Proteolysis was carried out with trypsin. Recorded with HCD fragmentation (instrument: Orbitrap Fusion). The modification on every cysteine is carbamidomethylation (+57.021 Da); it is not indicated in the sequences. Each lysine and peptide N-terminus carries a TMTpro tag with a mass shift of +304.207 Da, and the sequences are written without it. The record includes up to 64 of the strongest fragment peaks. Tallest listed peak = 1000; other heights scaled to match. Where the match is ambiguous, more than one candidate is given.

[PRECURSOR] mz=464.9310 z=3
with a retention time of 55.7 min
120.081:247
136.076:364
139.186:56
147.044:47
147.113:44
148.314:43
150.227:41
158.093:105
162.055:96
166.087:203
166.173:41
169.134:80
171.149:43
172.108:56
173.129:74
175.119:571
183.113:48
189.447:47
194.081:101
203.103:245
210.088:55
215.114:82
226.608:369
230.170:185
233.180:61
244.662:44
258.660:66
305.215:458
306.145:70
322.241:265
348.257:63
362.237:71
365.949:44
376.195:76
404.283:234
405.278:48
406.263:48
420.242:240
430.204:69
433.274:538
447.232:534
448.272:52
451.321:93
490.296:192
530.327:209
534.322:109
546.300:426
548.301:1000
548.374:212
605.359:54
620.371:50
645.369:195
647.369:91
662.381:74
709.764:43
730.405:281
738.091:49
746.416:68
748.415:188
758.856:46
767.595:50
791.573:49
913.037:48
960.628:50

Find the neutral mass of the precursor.
First m/z − 1.00728, then × 3: 1391.771 Da.

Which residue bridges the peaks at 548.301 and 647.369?
Gap 99.068: valine (V), residue mass 99.068.

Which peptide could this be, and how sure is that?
{"QDVTVVGSAGR": "99%"}

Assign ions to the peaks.
y1-NH3 = 158.093, y1 = 175.119, y2-NH3 = 215.114, intact tag = 305.215, a1 = 405.278, y5-NH3 = 430.204, b1 = 433.274, y5 = 447.232, y6 = 546.300, b2 = 548.301, y7 = 645.369, b3 = 647.369, b4-H2O = 730.405, y8 = 746.416, b4 = 748.415

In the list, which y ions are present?
y1, y5, y6, y7 and y8.